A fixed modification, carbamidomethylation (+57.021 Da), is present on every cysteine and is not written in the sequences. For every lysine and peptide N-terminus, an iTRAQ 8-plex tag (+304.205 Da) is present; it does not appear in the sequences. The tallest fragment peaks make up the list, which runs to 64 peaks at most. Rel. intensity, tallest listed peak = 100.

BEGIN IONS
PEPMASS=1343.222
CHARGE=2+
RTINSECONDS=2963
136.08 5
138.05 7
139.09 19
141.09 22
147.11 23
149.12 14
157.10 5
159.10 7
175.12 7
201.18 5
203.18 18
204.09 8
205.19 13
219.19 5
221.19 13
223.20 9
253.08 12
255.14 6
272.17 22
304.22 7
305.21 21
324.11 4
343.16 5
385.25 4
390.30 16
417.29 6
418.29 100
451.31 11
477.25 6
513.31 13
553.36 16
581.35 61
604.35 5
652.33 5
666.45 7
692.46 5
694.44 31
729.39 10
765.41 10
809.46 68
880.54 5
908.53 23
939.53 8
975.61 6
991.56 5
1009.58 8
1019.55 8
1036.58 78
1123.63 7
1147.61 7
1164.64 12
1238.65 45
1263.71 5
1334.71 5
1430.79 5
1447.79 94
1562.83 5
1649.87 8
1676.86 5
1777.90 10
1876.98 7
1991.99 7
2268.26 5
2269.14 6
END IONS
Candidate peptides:
  LYIDVTNDPSVQPPISEQIPR - high, 99%
Modified residues: only the fixed ones
Molecular formula: C113[13C]7H193N30[15N]O38
Share of listed intensity explained: 73%
Bond coverage: 17 of 20
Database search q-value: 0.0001
Protein: Putative cadherin-23-like (C7M84_004532, A0A3R7QF57)
Position in protein: 331-351
Observed mass: 2684.429 Da
Termini: one end was not made by the enzyme
Stretches of unproven order: P9-S10, P14-I15, S16-E17
Fragment annotation: b1+ at 418.29; y13+ at 1447.79; y9+ at 1036.58; b4+ at 809.46; b2+ at 581.35; b8+ at 1238.65; b3+ at 694.44; b5+ at 908.53; y2+ at 272.17; a2+ at 553.36; a1+ at 390.30; y4+ at 513.31; y10+ at 1164.64; y16+ at 1777.90; y6+ at 729.39; y8+ at 939.53; y9-NH3+ at 1019.55; b12+ at 1649.87; b6+ at 1009.58; y18+ at 1991.99; y1+ at 175.12; y17+ at 1876.98; a3+ at 666.45; b7+ at 1123.63; y10-NH3+ at 1147.61; y2-NH3+ at 255.14; y14+ at 1562.83; a5+ at 880.54; precursor-NH3++ at 1334.71; y15+ at 1676.86; y13-NH3+ at 1430.79; int PPISEQ at 652.33; b6-H2O+ at 991.56; y11+ at 1263.71; imm(Y) at 136.08; y3+ at 385.25

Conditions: The origin of the sample is Penaeus vannamei. Conditions of this sample: material: hepatopancreas; treatment: white spot syndrome virus infection; time: 12 h post infection. Protease for the digest: trypsin. These spectra were measured on Q Exactive HF.